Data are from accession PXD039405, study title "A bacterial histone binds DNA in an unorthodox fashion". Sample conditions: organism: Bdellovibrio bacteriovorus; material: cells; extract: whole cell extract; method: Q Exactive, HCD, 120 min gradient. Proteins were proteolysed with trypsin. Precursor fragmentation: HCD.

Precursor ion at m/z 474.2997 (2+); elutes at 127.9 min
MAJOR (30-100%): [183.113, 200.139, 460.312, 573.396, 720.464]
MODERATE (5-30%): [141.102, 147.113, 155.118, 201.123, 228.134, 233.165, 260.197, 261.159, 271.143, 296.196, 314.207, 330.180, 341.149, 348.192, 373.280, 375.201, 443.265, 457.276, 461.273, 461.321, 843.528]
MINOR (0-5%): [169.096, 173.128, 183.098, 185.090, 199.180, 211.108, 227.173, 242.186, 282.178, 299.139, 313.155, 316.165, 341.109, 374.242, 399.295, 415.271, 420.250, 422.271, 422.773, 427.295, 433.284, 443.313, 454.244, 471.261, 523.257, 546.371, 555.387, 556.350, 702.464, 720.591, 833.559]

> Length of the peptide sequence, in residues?
8 residues in total.

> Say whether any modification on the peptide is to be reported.
The answer is no.

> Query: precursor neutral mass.
A neutral mass of 946.585 Da follows from (m/z − 1.00728) × 2.

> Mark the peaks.
* 147.113 = y1 +K
* 260.197 = y2 +L
* 373.280 = y3 +L
* 460.312 = y4 +S
* 573.396 = y5 +L
* 720.464 = y6 +F
* 228.134 = b2 +NL
* 375.201 = b3 +F
* 242.186 = y2-H2O
* 555.387 = y5-H2O
* 211.108 = b2-NH3
* 471.261 = b4-NH3
* 200.139 = a2
* 173.128 = internal LS-CO
* 183.113 = internal LS-H2O
* 199.180 = internal LL-CO
* 201.123 = internal LS
* 227.173 = internal LL
* 233.165 = internal LF-CO
* 261.159 = internal LF
* 296.196 = internal LSL-H2O
* 314.207 = internal LSL
* 330.180 = internal FLS-H2O
* 348.192 = internal FLS
* 374.242 = internal LFL
* 461.273 = internal LFLS

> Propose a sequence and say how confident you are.
NLFLSLLK
Confidence in the match: confident